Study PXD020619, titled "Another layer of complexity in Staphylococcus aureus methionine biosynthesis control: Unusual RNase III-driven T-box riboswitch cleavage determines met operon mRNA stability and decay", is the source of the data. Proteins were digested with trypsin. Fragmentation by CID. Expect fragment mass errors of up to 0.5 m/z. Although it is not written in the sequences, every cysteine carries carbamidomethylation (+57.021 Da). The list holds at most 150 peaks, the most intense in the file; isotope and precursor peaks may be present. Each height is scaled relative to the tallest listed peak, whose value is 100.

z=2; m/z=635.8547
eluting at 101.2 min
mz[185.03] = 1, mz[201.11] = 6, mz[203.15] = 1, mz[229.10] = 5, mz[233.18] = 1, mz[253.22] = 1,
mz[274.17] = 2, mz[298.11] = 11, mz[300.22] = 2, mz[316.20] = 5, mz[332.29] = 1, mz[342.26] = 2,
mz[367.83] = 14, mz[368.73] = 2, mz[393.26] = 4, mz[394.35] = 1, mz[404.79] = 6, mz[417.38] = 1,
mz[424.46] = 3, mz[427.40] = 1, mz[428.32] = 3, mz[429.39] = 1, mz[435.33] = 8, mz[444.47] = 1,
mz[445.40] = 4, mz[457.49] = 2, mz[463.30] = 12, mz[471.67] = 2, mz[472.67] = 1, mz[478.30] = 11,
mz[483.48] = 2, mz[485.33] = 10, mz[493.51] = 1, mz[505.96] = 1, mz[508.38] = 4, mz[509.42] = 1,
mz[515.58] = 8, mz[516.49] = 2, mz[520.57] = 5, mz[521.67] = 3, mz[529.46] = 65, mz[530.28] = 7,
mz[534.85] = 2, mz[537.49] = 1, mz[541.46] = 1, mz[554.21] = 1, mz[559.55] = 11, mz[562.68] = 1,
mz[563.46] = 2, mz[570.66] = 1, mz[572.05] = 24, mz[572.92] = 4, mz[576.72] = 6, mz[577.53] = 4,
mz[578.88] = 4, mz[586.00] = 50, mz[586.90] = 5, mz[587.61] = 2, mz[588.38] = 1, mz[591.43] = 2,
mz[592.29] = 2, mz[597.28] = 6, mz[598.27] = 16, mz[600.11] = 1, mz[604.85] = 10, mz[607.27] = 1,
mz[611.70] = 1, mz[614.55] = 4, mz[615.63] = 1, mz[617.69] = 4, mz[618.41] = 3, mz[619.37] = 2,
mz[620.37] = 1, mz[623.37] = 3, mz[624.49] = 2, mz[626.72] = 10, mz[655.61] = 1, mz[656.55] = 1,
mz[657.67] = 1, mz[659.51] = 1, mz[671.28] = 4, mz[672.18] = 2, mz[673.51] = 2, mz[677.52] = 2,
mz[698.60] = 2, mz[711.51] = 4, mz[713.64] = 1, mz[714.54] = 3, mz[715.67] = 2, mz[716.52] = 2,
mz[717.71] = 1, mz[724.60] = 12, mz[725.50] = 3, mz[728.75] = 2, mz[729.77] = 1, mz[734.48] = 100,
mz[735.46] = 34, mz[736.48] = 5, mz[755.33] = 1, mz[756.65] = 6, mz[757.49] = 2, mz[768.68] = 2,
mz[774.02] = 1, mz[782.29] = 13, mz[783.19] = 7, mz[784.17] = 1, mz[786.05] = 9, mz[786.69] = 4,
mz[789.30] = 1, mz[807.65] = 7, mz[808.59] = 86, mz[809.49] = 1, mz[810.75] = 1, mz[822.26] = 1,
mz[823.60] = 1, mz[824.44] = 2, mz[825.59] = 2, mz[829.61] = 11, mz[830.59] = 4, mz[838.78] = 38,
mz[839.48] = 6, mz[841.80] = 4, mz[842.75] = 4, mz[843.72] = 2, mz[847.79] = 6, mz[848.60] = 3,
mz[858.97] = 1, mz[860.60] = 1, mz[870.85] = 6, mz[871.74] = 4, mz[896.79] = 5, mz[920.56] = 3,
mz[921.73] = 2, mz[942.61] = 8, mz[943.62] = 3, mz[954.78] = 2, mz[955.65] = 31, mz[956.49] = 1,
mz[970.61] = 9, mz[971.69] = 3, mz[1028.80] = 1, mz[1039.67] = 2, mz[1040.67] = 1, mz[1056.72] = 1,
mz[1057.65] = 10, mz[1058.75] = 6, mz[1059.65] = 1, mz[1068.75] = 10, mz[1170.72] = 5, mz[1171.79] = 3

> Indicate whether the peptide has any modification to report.
The answer is yes: a heavy SILAC label on R12.

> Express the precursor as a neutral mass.
The m/z less the proton mass (1.00728), all multiplied by 2, is 1269.695 Da.

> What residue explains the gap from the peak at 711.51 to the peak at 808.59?
Taking the difference yields 97.08, in agreement with proline (P), residue mass 97.05.

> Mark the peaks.
298.11 = b3-18, 316.20 = b3, 428.32 = y4, 429.39 = y4 iso1, 435.33 = a4, 445.40 = b4-18, 463.30 = b4, 478.30 = y9^2, 485.33 = y5, 598.27 = y6, 626.72 = precursor-18^2, 711.51 = y7, 768.68 = b7-18, 786.69 = b7, 808.59 = y8, 809.49 = y8 iso1, 825.59 = b8-18, 955.65 = y9, 956.49 = y9 iso1, 1068.75 = y10

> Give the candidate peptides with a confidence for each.
TTIFPILGGGER[+10.0083]
How sure: firm